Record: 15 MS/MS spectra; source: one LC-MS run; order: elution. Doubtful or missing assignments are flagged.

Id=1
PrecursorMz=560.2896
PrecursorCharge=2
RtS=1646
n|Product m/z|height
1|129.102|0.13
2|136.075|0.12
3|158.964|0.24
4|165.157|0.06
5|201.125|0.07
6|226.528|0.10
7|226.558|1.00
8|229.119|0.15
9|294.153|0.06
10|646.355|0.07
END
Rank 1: IDASSPAALM(ox)K (confidence 0.90)
Modifications: oxidation on M10
Measured neutral mass: 1118.565 Da
Annotated peaks: 129.102: y1-H2O+ | 201.125: a2+ | 229.119: b2+ | 294.153: y2+ | 646.355: y6+

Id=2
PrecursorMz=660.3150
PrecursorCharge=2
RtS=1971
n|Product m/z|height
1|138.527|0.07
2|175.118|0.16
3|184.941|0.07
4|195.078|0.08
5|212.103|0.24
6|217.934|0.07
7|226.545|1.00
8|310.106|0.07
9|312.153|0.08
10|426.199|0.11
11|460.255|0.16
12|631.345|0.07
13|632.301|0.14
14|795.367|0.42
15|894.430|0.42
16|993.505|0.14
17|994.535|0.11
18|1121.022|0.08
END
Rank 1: NPDVVYGDGVER (confidence 0.99)
Modifications: none
Measured neutral mass: 1318.615 Da
Annotated peaks: 175.118: y1+ | 195.078: b2-NH3+ | 212.103: b2+ | 310.106: b3-NH3+ | 312.153: int. PDV | 426.199: b4+ | 460.255: y4+ | 632.301: y6+ | 795.367: y7+ | 894.430: y8+ | 993.505: y9+

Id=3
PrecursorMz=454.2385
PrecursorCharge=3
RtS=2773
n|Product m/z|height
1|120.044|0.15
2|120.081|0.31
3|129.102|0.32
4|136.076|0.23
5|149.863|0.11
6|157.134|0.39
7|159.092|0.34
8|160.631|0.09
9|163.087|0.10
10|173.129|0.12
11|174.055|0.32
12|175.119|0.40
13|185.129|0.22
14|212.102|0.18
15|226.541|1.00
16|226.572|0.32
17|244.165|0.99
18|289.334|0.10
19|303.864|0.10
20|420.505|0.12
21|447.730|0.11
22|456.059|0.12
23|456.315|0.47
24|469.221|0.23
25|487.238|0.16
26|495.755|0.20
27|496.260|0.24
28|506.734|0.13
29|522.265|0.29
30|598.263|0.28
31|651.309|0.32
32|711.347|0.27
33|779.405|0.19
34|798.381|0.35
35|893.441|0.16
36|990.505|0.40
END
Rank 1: LAWPNKEAFER (confidence 0.99)
Modifications: none
Measured neutral mass: 1359.694 Da
Annotated peaks: 120.081: imm F | 157.134: a2+ | 159.092: imm W | 175.119: y1+ | 185.129: b2+ | 469.221: int. AWPN | 487.238: y8-NH3++ | 495.755: y8++ | 496.260: y8++ 13C | 522.265: y4+ | 651.309: y5+ | 779.405: y6+ | 893.441: y7+ | 990.505: y8+

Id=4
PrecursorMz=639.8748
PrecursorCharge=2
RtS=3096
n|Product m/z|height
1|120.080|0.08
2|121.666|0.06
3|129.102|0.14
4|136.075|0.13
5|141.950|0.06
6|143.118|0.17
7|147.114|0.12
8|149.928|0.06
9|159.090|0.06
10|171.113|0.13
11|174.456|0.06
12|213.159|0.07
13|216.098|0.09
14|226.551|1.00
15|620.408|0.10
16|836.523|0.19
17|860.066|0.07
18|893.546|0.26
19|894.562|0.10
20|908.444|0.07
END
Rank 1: GLSQGPTPPALLK (confidence 0.90)
Modifications: none
Measured neutral mass: 1277.735 Da
Annotated peaks: 129.102: y1-H2O+ | 143.118: a2+ | 147.114: y1+ | 171.113: b2+ | 836.523: y8+ | 893.546: y9+

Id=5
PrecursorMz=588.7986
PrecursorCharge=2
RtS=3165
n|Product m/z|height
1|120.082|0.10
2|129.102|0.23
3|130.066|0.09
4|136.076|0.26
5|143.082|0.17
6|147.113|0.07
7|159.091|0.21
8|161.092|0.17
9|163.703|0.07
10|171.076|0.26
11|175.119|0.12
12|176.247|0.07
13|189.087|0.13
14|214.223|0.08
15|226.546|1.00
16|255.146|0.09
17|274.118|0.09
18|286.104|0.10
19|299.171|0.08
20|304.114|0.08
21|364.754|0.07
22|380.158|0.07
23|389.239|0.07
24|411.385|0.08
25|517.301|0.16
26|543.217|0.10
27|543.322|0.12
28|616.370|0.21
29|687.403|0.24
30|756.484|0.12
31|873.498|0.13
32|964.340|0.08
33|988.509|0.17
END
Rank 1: STDWAVQLEK (confidence 0.99)
Modifications: none
Measured neutral mass: 1175.583 Da
Annotated peaks: 129.102: y1-H2O+ | 147.113: y1+ | 159.091: imm W | 161.092: a2+ | 171.076: b2-H2O+ | 189.087: b2+ | 286.104: b3-H2O+ | 299.171: int. AVQ | 304.114: b3+ | 389.239: y3+ | 517.301: y4+ | 543.217: b5-H2O+ | 616.370: y5+ | 687.403: y6+ | 873.498: y7+ | 988.509: y8+

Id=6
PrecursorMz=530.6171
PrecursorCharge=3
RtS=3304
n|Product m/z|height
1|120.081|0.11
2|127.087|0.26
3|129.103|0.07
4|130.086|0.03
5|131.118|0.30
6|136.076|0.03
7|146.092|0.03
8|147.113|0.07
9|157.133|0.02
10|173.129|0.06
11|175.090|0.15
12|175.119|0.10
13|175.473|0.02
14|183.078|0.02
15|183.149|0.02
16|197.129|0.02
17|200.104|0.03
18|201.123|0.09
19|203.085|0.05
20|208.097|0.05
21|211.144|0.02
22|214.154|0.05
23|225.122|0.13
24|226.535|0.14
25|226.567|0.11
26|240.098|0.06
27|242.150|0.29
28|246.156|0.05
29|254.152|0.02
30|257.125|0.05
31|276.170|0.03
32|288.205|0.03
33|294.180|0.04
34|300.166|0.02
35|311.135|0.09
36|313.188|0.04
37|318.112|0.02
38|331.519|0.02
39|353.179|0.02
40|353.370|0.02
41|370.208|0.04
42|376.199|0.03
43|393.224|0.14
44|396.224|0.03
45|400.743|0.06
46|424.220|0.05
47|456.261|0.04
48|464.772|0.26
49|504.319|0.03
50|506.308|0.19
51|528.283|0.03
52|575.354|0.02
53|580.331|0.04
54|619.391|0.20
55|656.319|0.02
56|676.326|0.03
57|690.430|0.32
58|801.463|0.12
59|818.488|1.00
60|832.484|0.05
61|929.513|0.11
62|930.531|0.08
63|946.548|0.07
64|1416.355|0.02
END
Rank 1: AMDLGGNVEKAPIFK (confidence 0.90)
Modifications: none
Measured neutral mass: 1588.829 Da
Annotated peaks: 120.081: imm F | 129.103: y1-H2O+ | 130.086: y1-NH3+ | 147.113: y1+ | 175.090: a2+ | 203.085: b2+ | 276.170: y2-H2O+ | 294.180: y2+ | 318.112: b3+ | 504.319: y4+ | 575.354: y5+ | 580.331: y11++ | 832.484: y7+
Apparently also in the isolation window: IQQALLFAR/2 at m/z 530.32, with 175.119: y1+ | 242.150: b2+ | 246.156: y2+ | 370.208: b3+ | 393.224: y3+ | 506.308: y4+ | 619.391: y5+ | 690.430: y6+ | 818.488: y7+ | 946.548: y8+

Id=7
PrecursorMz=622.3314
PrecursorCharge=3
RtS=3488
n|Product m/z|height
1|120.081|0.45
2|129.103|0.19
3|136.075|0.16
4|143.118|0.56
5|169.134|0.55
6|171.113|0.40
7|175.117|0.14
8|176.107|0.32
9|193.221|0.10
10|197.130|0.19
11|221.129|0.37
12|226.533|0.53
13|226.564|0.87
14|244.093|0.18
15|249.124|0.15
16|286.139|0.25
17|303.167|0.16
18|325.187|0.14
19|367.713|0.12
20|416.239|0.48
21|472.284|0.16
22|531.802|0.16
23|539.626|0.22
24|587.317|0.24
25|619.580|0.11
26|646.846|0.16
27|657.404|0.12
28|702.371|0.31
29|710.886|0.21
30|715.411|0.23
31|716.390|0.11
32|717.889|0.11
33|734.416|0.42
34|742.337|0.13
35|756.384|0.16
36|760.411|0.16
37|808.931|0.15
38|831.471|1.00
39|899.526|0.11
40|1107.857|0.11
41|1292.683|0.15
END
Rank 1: FTPVQTEYAIKDSLPR (confidence 0.50); or FTPVQTEYAIKDSIPR (confidence 0.50)
Mass alone cannot separate the I and L versions.
Measured neutral mass: 1863.972 Da
Annotated peaks (first sequence): 120.081: imm F | 136.075: imm Y | 175.117: y1+ | 221.129: a2+ | 249.124: b2+ | 325.187: int. PVQ | 472.284: y4+ | 531.802: y9++ | 539.626: y14+++ | 587.317: y5+ | 646.846: y11++ | 702.371: y12-NH3++ | 710.886: y12++ | 715.411: y6+ | 760.411: y13++ | 808.931: y14++ | 899.526: y8+ | 1292.683: y11+

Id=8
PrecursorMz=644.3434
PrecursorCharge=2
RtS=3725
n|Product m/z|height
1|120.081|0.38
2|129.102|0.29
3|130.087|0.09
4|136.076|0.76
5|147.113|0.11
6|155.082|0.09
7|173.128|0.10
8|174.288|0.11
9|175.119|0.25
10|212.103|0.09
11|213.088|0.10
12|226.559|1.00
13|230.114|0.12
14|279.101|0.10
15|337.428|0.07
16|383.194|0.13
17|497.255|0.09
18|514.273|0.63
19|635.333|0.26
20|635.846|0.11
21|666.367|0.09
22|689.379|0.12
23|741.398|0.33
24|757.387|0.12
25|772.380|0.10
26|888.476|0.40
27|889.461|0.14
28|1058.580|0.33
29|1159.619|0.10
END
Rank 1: QTGLFNLPGANR (confidence 0.99)
Modifications: none
Measured neutral mass: 1286.672 Da
Annotated peaks: 120.081: imm F | 155.082: int. PG | 175.119: y1+ | 212.103: b2-H2O+ | 213.088: b2-NH3+ | 230.114: b2+ | 383.194: b4-NH3+ | 497.255: y5-NH3+ | 514.273: y5+ | 635.333: precursor-H2O++ | 741.398: y7+ | 757.387: b7-NH3+ | 888.476: y8+ | 1058.580: y10+ | 1159.619: y11+

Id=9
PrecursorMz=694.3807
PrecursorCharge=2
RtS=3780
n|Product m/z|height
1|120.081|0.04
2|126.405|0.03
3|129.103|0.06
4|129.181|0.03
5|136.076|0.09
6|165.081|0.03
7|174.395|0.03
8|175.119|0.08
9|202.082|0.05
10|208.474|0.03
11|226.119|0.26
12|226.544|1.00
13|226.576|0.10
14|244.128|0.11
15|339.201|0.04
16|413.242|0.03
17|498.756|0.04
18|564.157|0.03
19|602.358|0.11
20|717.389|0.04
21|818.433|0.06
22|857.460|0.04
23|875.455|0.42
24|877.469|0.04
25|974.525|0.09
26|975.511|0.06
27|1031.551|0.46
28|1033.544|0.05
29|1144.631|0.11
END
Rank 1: GSVLGVGTDLGGSIR (confidence 0.99)
Modifications: none
Measured neutral mass: 1386.747 Da
Annotated peaks: 175.119: y1+ | 202.082: int. GGS | 226.119: b3-H2O+ | 244.128: b3+ | 339.201: b4-H2O+ | 602.358: y6+ | 717.389: y7+ | 818.433: y8+ | 875.455: y9+ | 974.525: y10+ | 1031.551: y11+ | 1144.631: y12+

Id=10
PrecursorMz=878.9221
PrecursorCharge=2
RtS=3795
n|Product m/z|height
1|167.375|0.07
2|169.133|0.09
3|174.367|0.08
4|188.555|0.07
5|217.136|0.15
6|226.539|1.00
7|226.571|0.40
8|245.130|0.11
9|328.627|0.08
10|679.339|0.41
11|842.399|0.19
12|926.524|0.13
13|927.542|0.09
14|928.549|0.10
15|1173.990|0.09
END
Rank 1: IMEAGQVWYPNSAYK (confidence 0.60)
Measured neutral mass: 1755.830 Da
Annotated peaks: 217.136: a2+ | 245.130: b2+ | 679.339: y6+ | 842.399: y7+

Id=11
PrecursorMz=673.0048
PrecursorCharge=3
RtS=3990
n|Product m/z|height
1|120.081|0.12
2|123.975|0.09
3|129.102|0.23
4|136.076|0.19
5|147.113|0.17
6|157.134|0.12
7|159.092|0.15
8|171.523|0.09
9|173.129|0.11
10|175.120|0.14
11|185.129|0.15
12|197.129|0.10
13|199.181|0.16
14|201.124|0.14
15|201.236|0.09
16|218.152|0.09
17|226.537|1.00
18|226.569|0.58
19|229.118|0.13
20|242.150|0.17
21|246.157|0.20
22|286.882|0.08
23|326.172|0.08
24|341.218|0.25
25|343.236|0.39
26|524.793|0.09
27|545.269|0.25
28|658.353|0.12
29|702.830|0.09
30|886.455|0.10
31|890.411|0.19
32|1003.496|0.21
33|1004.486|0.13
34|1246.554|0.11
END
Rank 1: ASDARPYEIQDLLPSDAR (confidence 0.90)
Modifications: none
Measured neutral mass: 2015.993 Da
Annotated peaks: 136.076: imm Y | 175.120: y1+ | 246.157: y2+ | 545.269: y5+ | 658.353: y6+ | 886.455: y8+ | 890.411: b8+ | 1003.496: b9+ | 1246.554: b11+

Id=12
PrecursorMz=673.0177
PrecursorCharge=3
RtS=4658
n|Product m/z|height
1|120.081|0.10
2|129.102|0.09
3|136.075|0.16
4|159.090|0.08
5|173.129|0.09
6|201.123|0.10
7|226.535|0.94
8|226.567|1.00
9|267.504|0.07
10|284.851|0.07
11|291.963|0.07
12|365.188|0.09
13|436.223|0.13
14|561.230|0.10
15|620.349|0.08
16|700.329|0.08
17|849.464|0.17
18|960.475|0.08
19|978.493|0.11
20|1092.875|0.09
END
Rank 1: NAQVDATVAAVQTQALASMK (confidence 0.90)
Modifications: none
Measured neutral mass: 2016.031 Da
Annotated peaks: 129.102: y1-H2O+ | 365.188: y3+ | 436.223: y4+ | 620.349: y6+ | 700.329: b7+ | 849.464: y8+ | 960.475: y9-NH3+

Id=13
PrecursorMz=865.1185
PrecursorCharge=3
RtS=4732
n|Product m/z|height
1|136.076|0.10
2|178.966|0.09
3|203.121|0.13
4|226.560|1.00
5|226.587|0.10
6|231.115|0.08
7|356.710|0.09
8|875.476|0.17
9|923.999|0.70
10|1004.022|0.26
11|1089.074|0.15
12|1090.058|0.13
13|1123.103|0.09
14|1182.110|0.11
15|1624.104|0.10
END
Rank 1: MVSVGLC(cam)PPLSGQVGVDC(cam)LVRPPR (confidence 0.60)
Measured neutral mass: 2592.334 Da
Annotated peaks: 203.121: a2+ | 231.115: b2+ | 875.476: y16++ | 923.999: y17++ | 1004.022: y18++ | 1089.074: y20++ | 1182.110: y22++

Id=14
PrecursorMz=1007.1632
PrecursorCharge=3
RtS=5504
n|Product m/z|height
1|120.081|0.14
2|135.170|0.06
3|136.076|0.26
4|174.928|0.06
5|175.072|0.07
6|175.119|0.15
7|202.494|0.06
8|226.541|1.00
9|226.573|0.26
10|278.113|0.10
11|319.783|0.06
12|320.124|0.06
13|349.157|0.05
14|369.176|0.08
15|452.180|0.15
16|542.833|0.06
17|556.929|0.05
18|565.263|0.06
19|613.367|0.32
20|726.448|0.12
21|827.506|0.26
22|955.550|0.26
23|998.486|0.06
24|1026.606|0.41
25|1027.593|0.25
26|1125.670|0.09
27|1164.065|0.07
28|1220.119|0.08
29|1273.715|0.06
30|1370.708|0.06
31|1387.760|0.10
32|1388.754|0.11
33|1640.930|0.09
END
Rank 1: SSYNLQGAGFHGC(cam)PGVDFVAQTLPELVR (confidence 0.90)
Modifications: carbamidomethylation on C13
Measured neutral mass: 3018.468 Da
Annotated peaks: 120.081: imm F | 136.076: imm Y | 175.072: b2+ | 175.119: y1+ | 278.113: int. YN | 320.124: b3-H2O+ | 369.176: int. PGVD | 452.180: b4+ | 565.263: b5+ | 613.367: y5+ | 726.448: y6+ | 827.506: y7+ | 955.550: y8+ | 1026.606: y9+ | 1125.670: y10+ | 1164.065: y22++ | 1370.708: y12-NH3+ | 1387.760: y12+ | 1388.754: y12+ 13C | 1640.930: y15+

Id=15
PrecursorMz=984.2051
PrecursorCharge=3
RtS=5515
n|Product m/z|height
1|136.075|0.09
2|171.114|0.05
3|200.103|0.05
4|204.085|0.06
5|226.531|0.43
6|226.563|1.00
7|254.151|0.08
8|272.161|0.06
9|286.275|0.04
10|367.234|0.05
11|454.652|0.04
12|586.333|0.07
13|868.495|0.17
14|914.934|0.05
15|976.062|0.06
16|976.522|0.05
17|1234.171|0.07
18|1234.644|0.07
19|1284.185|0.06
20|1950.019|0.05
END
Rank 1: GITIVGTDGWLSIQSVQIVDGPKPVGGTR (confidence 0.60)
Measured neutral mass: 2949.593 Da
Annotated peaks: 171.114: b2+ | 254.151: b3-H2O+ | 272.161: b3+ | 367.234: b4-H2O+ | 586.333: y6+ | 868.495: y9+ | 976.062: y19++ | 1234.171: y24++

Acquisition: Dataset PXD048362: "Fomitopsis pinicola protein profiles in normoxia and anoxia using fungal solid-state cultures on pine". Sample origin: Fomitopsis pinicola. Digestion: trypsin. Mass spectrometer: Orbitrap Exploris 480.